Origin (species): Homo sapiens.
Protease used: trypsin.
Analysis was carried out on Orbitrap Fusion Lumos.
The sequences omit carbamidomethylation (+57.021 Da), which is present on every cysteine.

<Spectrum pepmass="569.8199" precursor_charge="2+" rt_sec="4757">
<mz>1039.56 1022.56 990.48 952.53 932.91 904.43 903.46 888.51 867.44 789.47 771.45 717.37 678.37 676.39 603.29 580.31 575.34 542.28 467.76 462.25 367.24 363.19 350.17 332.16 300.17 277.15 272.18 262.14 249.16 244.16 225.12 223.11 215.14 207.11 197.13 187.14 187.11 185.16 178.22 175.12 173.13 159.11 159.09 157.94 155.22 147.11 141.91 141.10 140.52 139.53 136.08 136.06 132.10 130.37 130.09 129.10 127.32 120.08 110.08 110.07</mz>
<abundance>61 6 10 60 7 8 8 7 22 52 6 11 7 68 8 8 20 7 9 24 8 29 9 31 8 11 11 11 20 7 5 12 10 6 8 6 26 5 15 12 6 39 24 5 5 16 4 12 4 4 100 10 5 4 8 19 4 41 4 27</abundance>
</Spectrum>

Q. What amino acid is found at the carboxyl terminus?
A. Lysine (K)

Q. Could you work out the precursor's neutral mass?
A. 1137.625 Da, from (m/z − 1.00728) × 2.

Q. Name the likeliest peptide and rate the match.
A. VSYLTLVTDK
Estimated confidence: 99%
Other possibilities: none

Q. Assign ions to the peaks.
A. y1-H2O 129.10 | y1-NH3 130.09 | immonium Y 136.08 | y1 147.11 | a2 159.11 | b2 187.11 | internal LT-CO 187.14 | internal LT-H2O 197.13 | internal LT 215.14 | internal YL-CO 249.16 | y2 262.14 | internal YL 277.15 | b3-H2O 332.16 | b3 350.17 | y3 363.19 | y4 462.25 | y8-H2O++ 467.76 | y5 575.34 | y6 676.39 | y7-H2O 771.45 | y7 789.47 | y8 952.53 | y9 1039.56